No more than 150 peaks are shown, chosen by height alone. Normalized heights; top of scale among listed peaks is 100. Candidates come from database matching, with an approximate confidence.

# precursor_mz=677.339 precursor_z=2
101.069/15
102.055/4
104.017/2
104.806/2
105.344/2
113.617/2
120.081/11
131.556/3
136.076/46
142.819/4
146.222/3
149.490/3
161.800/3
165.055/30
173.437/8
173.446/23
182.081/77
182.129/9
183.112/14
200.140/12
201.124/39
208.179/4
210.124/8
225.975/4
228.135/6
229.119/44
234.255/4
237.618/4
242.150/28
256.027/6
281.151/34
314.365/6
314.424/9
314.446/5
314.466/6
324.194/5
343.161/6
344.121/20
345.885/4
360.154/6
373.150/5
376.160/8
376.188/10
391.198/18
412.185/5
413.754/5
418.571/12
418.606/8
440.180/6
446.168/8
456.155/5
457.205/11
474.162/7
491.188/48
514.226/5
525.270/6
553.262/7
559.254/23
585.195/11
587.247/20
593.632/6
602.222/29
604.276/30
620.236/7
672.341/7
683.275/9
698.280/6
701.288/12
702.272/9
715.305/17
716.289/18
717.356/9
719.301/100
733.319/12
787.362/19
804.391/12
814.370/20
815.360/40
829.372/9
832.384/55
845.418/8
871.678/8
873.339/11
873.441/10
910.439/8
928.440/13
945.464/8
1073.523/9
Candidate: VEFGGNDLLQVY
Match probability: 99%
Next best: none found
Mods: none
Calculated mass: 1352.6612 Da
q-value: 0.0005
From protein: E3 ubiquitin-protein ligase UBR4 (UBR4, Q5T4S7)
Protein's organism: Homo sapiens
Neutral mass: 1352.663 Da
Residues whose order the peaks leave open: V1-E2, G4-N6
Peak identities: 102.055 = immonium E | 120.081 = immonium F | 136.076 = immonium Y | 182.081 = y1 | 200.140 = internal QV-CO | 201.124 = a2 | 228.135 = internal QV | 229.119 = b2 | 242.150 = internal LQ | 281.151 = y2 | 343.161 = internal NDL | 344.121 = internal GGND | 376.160 = internal FGGN | 376.188 = b3 | 391.198 = y3-H2O | 587.247 = b6-NH3 | 604.276 = b6 | 701.288 = b7-H2O | 702.272 = b7-NH3 | 719.301 = b7 | 804.391 = a8 | 814.370 = b8-H2O | 815.360 = b8-NH3 | 832.384 = b8 | 928.440 = b9-NH3 | 945.464 = b9 | 1073.523 = b10

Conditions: Sampled organism(s): Homo sapiens. Was there a digestion step? No, the peptides were measured without protease treatment. MS used: Orbitrap Fusion.